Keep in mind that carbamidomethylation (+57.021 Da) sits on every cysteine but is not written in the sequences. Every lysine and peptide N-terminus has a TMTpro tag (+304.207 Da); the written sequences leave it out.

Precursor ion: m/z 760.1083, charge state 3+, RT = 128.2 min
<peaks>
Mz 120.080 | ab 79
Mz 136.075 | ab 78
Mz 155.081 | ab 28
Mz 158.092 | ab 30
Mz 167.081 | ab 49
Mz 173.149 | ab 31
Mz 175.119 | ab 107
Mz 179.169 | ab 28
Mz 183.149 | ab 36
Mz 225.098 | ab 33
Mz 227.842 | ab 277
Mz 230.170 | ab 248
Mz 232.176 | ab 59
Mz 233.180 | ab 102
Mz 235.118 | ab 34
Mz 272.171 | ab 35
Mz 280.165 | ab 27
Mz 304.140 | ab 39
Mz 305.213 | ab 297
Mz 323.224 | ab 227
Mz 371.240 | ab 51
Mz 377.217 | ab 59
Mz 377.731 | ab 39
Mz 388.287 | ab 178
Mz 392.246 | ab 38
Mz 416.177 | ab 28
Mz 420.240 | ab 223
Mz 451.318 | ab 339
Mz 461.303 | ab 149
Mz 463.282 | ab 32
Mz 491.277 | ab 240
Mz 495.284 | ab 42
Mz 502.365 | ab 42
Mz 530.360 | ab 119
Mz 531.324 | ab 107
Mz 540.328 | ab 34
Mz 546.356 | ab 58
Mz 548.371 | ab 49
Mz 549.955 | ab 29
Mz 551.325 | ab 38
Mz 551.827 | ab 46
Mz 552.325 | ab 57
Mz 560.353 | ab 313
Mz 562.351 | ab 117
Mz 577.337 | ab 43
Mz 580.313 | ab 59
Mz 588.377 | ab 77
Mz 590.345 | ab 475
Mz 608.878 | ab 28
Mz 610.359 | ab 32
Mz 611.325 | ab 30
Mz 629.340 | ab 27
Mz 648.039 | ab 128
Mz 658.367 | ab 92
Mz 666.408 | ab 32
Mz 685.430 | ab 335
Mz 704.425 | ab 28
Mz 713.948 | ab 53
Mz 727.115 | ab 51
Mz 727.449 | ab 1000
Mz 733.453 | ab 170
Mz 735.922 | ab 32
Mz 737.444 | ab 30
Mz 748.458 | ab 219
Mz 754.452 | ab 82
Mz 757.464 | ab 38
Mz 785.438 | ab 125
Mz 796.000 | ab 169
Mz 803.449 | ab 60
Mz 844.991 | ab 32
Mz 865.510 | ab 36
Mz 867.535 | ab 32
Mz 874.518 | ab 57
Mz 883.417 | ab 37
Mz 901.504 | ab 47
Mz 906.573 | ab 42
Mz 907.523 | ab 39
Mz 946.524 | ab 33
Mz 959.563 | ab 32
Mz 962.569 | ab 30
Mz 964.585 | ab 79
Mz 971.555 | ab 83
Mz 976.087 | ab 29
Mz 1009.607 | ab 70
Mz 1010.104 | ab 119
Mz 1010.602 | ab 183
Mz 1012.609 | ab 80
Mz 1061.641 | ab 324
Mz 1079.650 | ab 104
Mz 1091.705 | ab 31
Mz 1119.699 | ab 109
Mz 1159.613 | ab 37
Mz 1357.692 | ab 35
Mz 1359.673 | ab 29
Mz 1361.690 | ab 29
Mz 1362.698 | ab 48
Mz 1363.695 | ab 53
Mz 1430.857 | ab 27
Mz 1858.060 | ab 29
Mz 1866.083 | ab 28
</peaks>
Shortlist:
1) DAVPKPPLS[Phospho]PHK (confidence 99%)
Mods: phosphorylation on S9 | Formula: C83[13C]21H172N19[15N]6O28P | Error: -1.6 ppm | Matched intensity: 53% | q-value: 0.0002 | Protein's organism: Homo sapiens | Stretches of unproven order: P4-K5, P7-L8
Labelled peaks: internal PH (235.118) | cleaved tag (305.213) | y4-H3PO4^2+ (377.731) | a1 (392.246) | b1 (420.240) | y1 (451.318) | a2 (463.282) | b2 (491.277) | internal PK-CO (502.365) | internal PK (530.360) | y7-H3PO4^2+ (531.324) | b5^2+ (560.353) | a3 (562.351) | y7^2+ (580.313) | y2 (588.377) | b3 (590.345) | b6^2+ (608.878) | y3 (685.430) | b8^2+ (713.948) | precursor-H3PO4^3+ (727.449) | b9-H3PO4^2+ (748.458) | y4-H3PO4 (754.452) | y9-H3PO4^2+ (796.000) | y9^2+ (844.991) | b11-H3PO4^2+ (865.510) | y5-H3PO4 (867.535) | y6-H3PO4 (964.585) | y7-H3PO4 (1061.641) | a5 (1091.705) | b5 (1119.699) | y7 (1159.613)

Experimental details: Organism(s): Homo sapiens. The sample: method: TMTpro 18-plex, Orbitrap HCD MS2. Digestion was done with trypsin. Precursor fragmentation: HCD.